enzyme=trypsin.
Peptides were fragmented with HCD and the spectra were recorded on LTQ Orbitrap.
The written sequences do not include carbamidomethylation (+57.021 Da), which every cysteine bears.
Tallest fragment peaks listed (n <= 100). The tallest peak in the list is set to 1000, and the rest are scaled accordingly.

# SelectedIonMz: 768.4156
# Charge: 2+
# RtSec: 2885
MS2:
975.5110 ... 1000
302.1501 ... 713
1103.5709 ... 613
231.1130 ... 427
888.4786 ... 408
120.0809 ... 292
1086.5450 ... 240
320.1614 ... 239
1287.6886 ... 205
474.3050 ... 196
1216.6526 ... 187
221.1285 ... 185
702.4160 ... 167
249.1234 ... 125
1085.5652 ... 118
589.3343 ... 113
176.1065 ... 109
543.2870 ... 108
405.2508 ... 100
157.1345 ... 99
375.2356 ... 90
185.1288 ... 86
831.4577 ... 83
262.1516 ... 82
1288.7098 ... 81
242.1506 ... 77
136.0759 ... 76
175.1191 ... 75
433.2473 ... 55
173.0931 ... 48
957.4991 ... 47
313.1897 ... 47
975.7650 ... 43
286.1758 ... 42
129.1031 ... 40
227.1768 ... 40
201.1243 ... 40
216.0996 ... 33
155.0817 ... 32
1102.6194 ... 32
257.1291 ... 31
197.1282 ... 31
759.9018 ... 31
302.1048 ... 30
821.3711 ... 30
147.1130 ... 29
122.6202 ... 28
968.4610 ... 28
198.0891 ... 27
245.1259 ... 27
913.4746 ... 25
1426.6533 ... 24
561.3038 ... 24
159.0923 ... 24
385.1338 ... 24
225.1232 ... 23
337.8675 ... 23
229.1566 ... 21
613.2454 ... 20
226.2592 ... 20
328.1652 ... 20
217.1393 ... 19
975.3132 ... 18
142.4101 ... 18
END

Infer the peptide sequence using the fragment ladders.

Neutral precursor mass: 1534.817 Da, from m/z 768.4156 at charge 2+.

y series (read from the C-terminus; start 19.018, water plus a proton):
y1 175.1191: +156.1013 = R
y2 262.1516: +87.0325 = S
y3 375.2356: +113.0840 = L/I
y4 474.3050: +99.0694 = V
y5 589.3343: +115.0293 = D
y6 702.4160: +113.0817 = L/I
y7 831.4577: +129.0417 = E
y8 888.4786: +57.0209 = G
y9 975.5110: +87.0324 = S
y10 1103.5709: +128.0599 = Q
y11 1216.6526: +113.0817 = L/I
y12 1287.6886: +71.0360 = A
Final y -> MH+: 248.14 = a gap, perhaps F + T

Series: b; read from: N-terminus; start: a proton (1.007):
b2 249.1234: +248.1161 = a gap, perhaps F + T
b3 320.1614: +71.0380 = A
b4 433.2473: +113.0859 = L/I
b5 561.3038: +128.0565 = Q

These singly charged ions give only part of the sequence: [248.1161 Da]ALQSGELDVLSR. Read L as L or I.

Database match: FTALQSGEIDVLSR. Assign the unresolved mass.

248.1161: FT, 248.116 by calculation
Its calculated mass is 1534.799 Da, and the precursor gives 1534.817.

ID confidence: confident, 99%
Ions assigned: imm F 120.0809, internal-TA-H2O 155.0817, internal-AL-CO 157.1345, internal-TA 173.0931, y1 175.1191, internal-AL 185.1288, internal-QS-H2O 198.0891, internal-LS 201.1243, internal-QS 216.0996, a2 221.1285, b2-H2O 231.1130, internal-LQ 242.1506, y2-NH3 245.1259, b2 249.1234, y2 262.1516, internal-TAL 286.1758, b3-H2O 302.1501, internal-ALQ 313.1897, b3 320.1614, y3 375.2356, a4 405.2508, b4 433.2473, y4 474.3050, b5 561.3038, y5 589.3343, y6 702.4160, prec-NH3²⁺ 759.9018, y7 831.4577, y8 888.4786, y9-H2O 957.4991, y9 975.5110, y10-H2O 1085.5652, y10-NH3 1086.5450, y10 1103.5709, y11 1216.6526, y12 1287.6886